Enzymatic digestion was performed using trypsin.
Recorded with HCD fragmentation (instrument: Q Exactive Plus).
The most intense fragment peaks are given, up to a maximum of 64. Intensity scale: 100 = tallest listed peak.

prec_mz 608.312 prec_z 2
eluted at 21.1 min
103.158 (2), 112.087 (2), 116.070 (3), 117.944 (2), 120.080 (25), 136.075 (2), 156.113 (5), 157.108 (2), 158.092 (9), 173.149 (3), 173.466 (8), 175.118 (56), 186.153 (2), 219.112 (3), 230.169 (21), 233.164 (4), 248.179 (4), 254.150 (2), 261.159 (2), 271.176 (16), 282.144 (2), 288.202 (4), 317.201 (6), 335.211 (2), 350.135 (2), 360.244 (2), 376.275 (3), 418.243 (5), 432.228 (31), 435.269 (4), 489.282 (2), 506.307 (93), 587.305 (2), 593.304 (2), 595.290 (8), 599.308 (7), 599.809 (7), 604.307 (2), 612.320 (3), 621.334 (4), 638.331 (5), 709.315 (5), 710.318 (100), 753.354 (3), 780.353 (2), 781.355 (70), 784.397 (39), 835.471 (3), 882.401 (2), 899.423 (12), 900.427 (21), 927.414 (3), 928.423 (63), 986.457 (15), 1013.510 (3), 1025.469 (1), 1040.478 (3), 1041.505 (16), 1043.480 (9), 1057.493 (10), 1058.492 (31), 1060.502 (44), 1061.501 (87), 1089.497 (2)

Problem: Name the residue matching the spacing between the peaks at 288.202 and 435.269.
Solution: Subtraction gives 147.067, which matches the residue mass of phenylalanine (F) (147.068).

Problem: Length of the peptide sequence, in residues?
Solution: Its length is 8 residues.

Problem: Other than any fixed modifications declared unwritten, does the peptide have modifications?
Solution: Reportable modification: yes; a TMT 6/10/11-plex tag on the N-terminus.

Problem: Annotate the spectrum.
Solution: 175.118 -> y1, 288.202 -> y2, 435.269 -> y3, 506.307 -> y4, 621.334 -> y5, 784.397 -> y6, 899.423 -> y7, 317.201 -> b1, 432.228 -> b2, 595.290 -> b3, 710.318 -> b4, 781.355 -> b5, 928.423 -> b6, 1041.505 -> b7, 157.108 -> y1-18, 158.092 -> y1-17, 271.176 -> y2-17, 418.243 -> y3-17, 489.282 -> y4-17, 604.307 -> y5-17, 882.401 -> y7-17, 753.354 -> a5, 900.427 -> a6, 1013.510 -> a7, 599.308 -> prec-18^2+, 219.112 -> internal AF, 233.164 -> internal FI-28, 261.159 -> internal FI, 350.135 -> internal YDA, 112.087 -> Imm-R-17, 120.080 -> Imm-F, 136.075 -> Imm-Y, 230.169 -> intact tag, 599.809 -> prec-18^2+ isotope

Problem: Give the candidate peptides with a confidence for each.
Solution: (+229.16)-SDYDAFIR
Estimated probability: 99%
Competing matches: none